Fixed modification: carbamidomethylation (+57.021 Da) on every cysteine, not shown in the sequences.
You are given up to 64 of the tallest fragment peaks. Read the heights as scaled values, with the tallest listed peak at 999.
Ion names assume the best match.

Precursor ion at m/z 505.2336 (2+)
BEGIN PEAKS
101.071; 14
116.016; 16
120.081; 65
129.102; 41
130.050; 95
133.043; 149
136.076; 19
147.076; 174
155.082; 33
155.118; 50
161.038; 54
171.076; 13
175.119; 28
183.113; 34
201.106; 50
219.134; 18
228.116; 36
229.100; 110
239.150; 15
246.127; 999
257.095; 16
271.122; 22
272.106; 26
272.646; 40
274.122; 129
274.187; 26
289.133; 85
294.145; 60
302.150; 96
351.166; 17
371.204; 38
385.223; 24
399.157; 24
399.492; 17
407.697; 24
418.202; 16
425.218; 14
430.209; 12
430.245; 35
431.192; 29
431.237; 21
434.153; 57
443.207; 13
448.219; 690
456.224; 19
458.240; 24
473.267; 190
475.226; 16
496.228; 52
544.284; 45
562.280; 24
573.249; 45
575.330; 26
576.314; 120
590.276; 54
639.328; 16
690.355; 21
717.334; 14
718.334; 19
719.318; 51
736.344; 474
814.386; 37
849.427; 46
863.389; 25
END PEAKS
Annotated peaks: y1 147.076, y2 294.145, y3 351.166, y4 448.219, y5 576.314, y6 736.344, y7 849.427, y7++ 425.218, b2 274.122, b3 434.153, b7 863.389, y1-NH3 130.050, y4-H2O 430.209, y4-NH3 431.192, y6-NH3 719.318, a1 133.043, a2 246.127, p-H2O++ 496.228, internal-PG 155.082, internal-CK 289.133, internal-PGF 302.150, internal-KPGF 430.245, internal-CKPG 443.207, immonium Q 101.071, immonium F 120.081
Call: CICKPGFQ [secure]
Elemental formula: C43H68N12O12S2
Calculated mass: 1008.4521 Da
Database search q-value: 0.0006
Precursor neutral mass: 1008.453 Da
Cleavage: one end was not made by the enzyme

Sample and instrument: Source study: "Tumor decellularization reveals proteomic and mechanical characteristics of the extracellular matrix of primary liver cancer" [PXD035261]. The sample originates from Homo sapiens. The digesting enzyme was trypsin. Instrument: Orbitrap Fusion Lumos (fragmentation by HCD).